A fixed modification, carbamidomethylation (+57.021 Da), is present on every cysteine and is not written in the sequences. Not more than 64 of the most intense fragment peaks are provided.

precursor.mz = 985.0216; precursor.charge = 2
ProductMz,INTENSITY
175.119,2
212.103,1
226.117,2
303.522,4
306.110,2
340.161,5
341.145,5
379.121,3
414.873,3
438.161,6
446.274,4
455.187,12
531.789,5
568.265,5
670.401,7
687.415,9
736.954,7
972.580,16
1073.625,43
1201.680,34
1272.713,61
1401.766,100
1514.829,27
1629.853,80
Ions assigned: 175.119 [y1 +R] | 446.274 [y4 +ASL] | 687.415 [y6 +QI] | 972.580 [y9 +TAL] | 1073.625 [y10 +T] | 1201.680 [y11 +Q] | 1272.713 [y12 +A] | 1401.766 [y13 +E] | 1514.829 [y14 +I] | 1629.853 [y15 +D] | 212.103 [b2 +NP] | 340.161 [b3 +Q] | 455.187 [b4 +D] | 568.265 [b5 +I] | 670.401 [y6-17] | 438.161 [b4-17] | 226.117 [PQ internal] | 341.145 [PQD internal]
ID: NPQDIEAQTTALQIASLR
Estimated confidence: 99%
Share of listed intensity explained: 95%
Cleavages seen: 11 of 17
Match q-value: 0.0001
Neutral mass: 1968.029 Da

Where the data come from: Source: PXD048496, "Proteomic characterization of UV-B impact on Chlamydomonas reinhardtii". The biological material was derived from Chlamydomonas reinhardtii. The sample: material: cells, membrane-enriched pellet; treatment: control (UV-B blocked); time: 16 h; medium: High Salt Medium. Proteins were subjected to digestion with trypsin. Instrument: Q Exactive HF.